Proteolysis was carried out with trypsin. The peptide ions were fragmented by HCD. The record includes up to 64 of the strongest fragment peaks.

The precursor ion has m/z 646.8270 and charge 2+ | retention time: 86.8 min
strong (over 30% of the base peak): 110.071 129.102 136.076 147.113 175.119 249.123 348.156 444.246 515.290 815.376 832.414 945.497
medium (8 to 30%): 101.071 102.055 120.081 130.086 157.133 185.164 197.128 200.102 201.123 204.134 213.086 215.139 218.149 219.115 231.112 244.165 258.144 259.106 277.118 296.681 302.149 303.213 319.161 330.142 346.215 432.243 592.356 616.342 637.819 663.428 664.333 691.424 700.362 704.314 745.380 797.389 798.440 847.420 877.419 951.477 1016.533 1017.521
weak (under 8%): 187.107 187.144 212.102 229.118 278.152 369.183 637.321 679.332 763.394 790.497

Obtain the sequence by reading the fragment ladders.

Precursor: m/z 646.8270; charge: 2+; neutral mass: 1291.639 Da.

Start at 19.018 (water plus a proton) and follow the y series from the C-terminus:
y1 147.113: +128.095 = K
y2 303.213: +156.100 = R
y4 515.290: +212.077 = perhaps D + P (order unknown)
y5 616.342: +101.052 = T
y6 745.380: +129.038 = E
y7 832.414: +87.034 = S
y8 945.497: +113.083 = L/I
y9 1016.533: +71.036 = A
How far from the last y ion to MH+? 276.11 = perhaps E + F (order unknown)

b ions, from the N-terminus, starting at a proton (1.007):
b2 277.118: +276.111 = perhaps E + F (order unknown)
b3 348.156: +71.038 = A

The steps fix <gap 276.111>ALSET<gap 212.077>RK, where a mass stands for residues that they leave open. Leu and Ile weigh the same, so both are written L.

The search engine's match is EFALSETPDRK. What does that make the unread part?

EF accounts for the 276.111 gap (calc. 276.111).
PD accounts for the 212.077 gap (calc. 212.080).
The whole peptide comes to 1291.641 Da, against 1291.639 measured.

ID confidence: 99%
Interpreted peaks: 832.414 y7, 129.102 y1-H2O, 249.123 a2, 515.290 y4, 348.156 b3, 147.113 y1, 945.497 y8, 277.118 b2, 130.086 y1-NH3, 745.380 y6, 616.342 y5, 1016.533 y9, 330.142 b3-H2O, 120.081 imm(F), 303.213 y2, 213.086 PD internal, 201.123 LS internal, 637.819 p-H2O^2, 259.106 b2-H2O, 102.055 a1